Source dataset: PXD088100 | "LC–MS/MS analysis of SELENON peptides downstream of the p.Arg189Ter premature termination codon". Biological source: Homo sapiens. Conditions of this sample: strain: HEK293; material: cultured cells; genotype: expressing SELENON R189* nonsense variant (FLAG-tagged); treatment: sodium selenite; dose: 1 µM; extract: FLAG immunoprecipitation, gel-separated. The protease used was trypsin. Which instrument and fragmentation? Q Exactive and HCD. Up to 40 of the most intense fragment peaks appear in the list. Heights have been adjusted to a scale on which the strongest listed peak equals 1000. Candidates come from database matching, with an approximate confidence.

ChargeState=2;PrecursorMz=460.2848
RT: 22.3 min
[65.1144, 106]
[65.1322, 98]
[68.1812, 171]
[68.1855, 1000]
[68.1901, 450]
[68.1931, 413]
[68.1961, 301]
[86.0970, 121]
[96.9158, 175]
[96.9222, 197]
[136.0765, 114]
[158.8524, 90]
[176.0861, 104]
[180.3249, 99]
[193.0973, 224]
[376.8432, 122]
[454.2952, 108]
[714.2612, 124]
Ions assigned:
454.2952  y4
86.0970  L/I immonium
Possible sequences:
1) [+42.0106]-PNVLLPPK - 60%